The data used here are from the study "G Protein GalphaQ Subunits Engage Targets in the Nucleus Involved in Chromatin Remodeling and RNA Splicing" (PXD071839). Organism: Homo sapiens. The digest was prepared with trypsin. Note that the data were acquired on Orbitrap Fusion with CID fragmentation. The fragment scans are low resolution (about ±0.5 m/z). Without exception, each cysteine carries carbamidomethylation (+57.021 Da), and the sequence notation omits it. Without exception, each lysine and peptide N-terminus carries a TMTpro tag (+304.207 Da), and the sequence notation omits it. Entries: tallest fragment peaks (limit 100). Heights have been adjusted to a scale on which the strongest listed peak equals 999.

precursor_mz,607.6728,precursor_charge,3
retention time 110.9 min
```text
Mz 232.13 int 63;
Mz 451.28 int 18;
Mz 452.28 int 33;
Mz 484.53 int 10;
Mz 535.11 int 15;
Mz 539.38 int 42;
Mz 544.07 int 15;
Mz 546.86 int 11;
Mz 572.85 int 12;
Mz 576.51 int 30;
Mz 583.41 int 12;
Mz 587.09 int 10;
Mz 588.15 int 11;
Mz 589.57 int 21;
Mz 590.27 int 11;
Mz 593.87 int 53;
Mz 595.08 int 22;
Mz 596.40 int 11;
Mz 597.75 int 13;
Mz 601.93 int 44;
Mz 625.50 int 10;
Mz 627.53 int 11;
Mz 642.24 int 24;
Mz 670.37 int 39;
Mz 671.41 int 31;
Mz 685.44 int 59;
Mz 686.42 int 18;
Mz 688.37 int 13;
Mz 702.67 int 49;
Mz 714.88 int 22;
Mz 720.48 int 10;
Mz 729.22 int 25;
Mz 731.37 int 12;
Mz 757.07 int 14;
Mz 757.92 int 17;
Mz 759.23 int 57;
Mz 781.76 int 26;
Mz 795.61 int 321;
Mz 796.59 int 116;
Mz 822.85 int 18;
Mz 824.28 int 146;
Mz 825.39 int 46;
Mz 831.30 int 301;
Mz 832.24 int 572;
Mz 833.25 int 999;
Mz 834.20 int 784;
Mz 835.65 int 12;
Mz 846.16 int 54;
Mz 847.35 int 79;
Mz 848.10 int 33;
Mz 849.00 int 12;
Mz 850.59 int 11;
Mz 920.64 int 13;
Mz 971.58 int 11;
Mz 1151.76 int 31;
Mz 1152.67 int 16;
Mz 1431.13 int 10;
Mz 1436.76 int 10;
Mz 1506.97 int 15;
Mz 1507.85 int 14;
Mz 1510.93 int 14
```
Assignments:
232.13  y2
1151.76  y8
576.51  y8 2+
685.44  y10 2+
452.28  b1
539.38  b2
670.37  b3
702.67  b7 2+
795.61  b9 2+
824.28  b10 2+
601.93  precursor-H2O 3+
1152.67  y8 iso1
Hits:
* FSMPGFKGEGR - almost certain, 99%
Molecular formula: C70[13C]14H131N17[15N]4O21S; Calculated monoisotopic mass: 1819.9900 Da; Cleavages seen: 6 of 10; Neutral mass: 1819.997 Da; Stretches of unproven order: P4-K7, G8-E9